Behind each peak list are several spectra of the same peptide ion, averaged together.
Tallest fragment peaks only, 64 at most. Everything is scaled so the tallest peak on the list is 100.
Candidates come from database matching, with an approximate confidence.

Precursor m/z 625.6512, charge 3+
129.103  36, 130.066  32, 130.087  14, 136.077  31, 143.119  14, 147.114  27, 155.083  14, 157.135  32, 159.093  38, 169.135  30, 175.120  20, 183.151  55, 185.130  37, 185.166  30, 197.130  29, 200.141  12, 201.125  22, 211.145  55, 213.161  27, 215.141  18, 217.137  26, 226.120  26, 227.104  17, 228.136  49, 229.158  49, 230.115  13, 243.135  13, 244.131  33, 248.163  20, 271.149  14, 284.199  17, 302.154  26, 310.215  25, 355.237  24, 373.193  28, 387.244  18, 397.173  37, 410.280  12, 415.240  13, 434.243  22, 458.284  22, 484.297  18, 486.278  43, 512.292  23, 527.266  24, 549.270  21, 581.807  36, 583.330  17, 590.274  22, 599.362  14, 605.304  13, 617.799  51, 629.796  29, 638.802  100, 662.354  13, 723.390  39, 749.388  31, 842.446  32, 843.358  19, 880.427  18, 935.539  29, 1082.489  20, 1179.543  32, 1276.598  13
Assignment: IAMLGIPPSDMSIDWTK (prob. 0.99)
Formula: C84H135N19O25S2 | Protein match: L-threonine 3-dehydrogenase (tdh, P07913)
Labelled peaks:
129.103  36 y1-H2O, 130.066  32 ?, 130.087  14 y1-NH3, 136.077  31 ?, 143.119  14 ?, 147.114  27 y1, 155.083  14 ?, 157.135  32 a2, 159.093  38 W immonium, 169.135  30 ?, 175.120  20 ?, 183.151  55 ?, 185.130  37 b2, 185.166  30 ?, 197.130  29 ?, 200.141  12 ?, 201.125  22 ?, 211.145  55 ?, 213.161  27 ?, 215.141  18 ?, 217.137  26 ?, 226.120  26 ?, 227.104  17 ?, 228.136  49 ?, 229.158  49 ?, 230.115  13 ?, 243.135  13 ?, 244.131  33 ?, 248.163  20 y2, 271.149  14 ?, 284.199  17 internal LGI, 302.154  26 internal MLG, 310.215  25 ?, 355.237  24 ?, 373.193  28 internal AMLG, 387.244  18 ?, 397.173  37 internal PPSD, 410.280  12 ?, 415.240  13 internal MLGI, 434.243  22 y3, 458.284  22 a5, 484.297  18 ?, 486.278  43 b5, 512.292  23 ?, 527.266  24 ?, 549.270  21 y4, 581.807  36 ?, 583.330  17 ?, 590.274  22 y10 2+, 599.362  14 b6, 605.304  13 ?, 617.799  51 ?, 629.796  29 y11-H2O 2+, 638.802  100 y11 2+, 662.354  13 y5, 723.390  39 ?, 749.388  31 y6, 842.446  32 ?, 843.358  19 ?, 880.427  18 y7, 935.539  29 ?, 1082.489  20 y9, 1179.543  32 y10, 1276.598  13 y11

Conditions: Organism(s): Escherichia coli. Precursor fragmentation: HCD.